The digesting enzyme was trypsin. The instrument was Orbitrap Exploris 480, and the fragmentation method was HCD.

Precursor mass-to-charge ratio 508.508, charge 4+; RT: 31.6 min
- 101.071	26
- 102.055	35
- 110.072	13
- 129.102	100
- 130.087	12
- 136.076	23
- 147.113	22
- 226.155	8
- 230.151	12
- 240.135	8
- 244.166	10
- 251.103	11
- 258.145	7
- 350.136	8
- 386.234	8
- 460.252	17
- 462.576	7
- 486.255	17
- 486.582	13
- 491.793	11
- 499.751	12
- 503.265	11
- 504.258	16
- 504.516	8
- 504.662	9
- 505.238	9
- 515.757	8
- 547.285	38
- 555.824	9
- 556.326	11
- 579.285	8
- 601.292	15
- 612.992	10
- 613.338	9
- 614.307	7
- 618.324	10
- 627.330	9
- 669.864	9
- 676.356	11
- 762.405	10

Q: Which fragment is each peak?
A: 147.113 (y1), 460.252 (y5), 547.285 (y6), 618.324 (y7), 627.330 (y12^2+), 762.405 (y15^2+), 601.292 (y17^3+), 230.151 (b2), 579.285 (b5), 504.258 (b9^2+), 129.102 (y1-H2O), 130.087 (y1-NH3), 258.145 (y2-NH3), 350.136 (internal-DYA), 101.071 (immonium Q), 136.076 (immonium Y)

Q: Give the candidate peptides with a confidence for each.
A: TKDYAAQKTKDYASGGAQK - 0.99

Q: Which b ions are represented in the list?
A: b2, b5 and b9.

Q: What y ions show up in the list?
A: y1, y5, y6, y7, y12, y15 and y17.

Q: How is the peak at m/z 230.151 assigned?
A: Peak at m/z 230.151, assigned b2: the first 2 residues (TK), charge 1+.